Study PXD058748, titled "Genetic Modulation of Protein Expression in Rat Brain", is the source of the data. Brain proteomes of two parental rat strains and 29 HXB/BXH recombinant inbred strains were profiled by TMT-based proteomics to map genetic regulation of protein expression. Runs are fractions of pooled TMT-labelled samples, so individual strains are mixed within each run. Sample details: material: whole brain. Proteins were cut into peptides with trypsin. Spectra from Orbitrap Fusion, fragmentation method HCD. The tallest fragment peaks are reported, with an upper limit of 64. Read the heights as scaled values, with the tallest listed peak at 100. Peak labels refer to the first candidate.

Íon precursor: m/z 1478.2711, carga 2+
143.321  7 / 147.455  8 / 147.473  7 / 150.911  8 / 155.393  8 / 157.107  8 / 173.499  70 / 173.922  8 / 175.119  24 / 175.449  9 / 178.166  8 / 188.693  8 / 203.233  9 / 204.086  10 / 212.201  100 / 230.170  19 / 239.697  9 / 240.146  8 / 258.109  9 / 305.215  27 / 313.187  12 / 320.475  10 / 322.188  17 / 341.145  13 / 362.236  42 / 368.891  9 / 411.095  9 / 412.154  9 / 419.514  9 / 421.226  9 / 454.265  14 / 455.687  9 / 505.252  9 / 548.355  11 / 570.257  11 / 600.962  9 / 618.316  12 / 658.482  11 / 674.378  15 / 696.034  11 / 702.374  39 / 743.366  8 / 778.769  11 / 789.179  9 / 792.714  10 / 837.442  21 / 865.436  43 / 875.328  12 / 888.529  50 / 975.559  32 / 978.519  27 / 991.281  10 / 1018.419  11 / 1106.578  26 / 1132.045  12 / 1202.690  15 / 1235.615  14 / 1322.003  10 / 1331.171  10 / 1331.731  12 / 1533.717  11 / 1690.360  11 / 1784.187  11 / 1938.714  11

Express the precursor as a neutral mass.
First m/z − 1.00728, then × 2: 2954.528 Da.

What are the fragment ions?
175.119 -> y1 +R | 322.188 -> y2 +F | 548.355 -> y4 +II | 888.529 -> y8 | 975.559 -> y9 +S | 1202.690 -> y11 +NL | 1331.731 -> y12 +E | 362.236 -> b1 +(+304.21)-G | 702.374 -> b4 +PNE | 865.436 -> b5 +Y | 978.519 -> b6 +I | 1106.578 -> b7 +Q | 1235.615 -> b8 +E | 157.107 -> y1-H2O | 674.378 -> a4 | 837.442 -> a5 | 341.145 -> int(PNE) | 454.265 -> int(PGSVI) | 305.215 -> tag ion

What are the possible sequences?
{"(+304.21)-GPNEYIQEIEFENLSPGSVIIFR": "confident, 99%"}

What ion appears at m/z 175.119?
Peak at m/z 175.119, assigned y1: the last residue (R), charge 1+.

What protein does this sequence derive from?
Glycogen debranching enzyme (Agl, A6HVA9), residues 827 to 849.

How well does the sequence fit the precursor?
The error is -2.5 ppm, given a calculated m/z of 1478.2748.

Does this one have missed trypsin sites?
No.